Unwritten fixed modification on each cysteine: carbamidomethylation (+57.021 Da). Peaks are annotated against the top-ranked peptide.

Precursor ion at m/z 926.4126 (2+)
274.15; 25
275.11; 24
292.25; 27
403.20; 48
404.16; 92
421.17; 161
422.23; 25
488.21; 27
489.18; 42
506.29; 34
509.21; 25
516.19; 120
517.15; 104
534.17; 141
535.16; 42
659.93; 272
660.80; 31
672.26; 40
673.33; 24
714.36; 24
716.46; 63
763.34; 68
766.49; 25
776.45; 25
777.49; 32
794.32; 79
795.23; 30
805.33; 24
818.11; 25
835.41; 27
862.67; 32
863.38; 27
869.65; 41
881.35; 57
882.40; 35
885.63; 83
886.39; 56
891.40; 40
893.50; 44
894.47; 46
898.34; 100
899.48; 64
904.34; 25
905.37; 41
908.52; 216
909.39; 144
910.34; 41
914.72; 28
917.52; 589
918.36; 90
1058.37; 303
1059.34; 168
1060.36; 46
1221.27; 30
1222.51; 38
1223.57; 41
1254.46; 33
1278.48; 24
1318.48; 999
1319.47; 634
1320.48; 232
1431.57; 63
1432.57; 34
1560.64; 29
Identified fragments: 1058.37 (y9); 1318.48 (y11 +PY); 659.93 (y11++); 1431.57 (y12 +I); 716.46 (y12++); 1560.64 (y13 +E); 421.17 (b3 +QYE); 534.17 (b4 +I); 794.32 (b6 +PY); 891.40 (b7 +P); 274.15 (b2-H2O); 403.20 (b3-H2O); 404.16 (b3-NH3); 516.19 (b4-H2O); 506.29 (a4); 863.38 (a7); 917.52 (p-H2O++); 422.23 (b3 13C); 535.16 (b4 13C); 795.23 (b6 13C); 1059.34 (y9 13C); 1319.47 (y11 13C); 1432.57 (y12 13C)
Match: QYEIPYPTM[Oxidation]YSSDNK
Match confidence: 99%
Close rivals: none
Modifications: oxidation on M9
Elemental formula: C82H118N18O29S
Bond coverage: 5 of 14
Measured neutral mass: 1850.811 Da

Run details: The sample material stems from Magallana gigas. Sample details: material: gill mitochondria; extract: phosphoprotein-enriched mitochondrial proteins. Enzyme used for proteolysis: trypsin. MS2 resolution: low (0.5 m/z tolerance).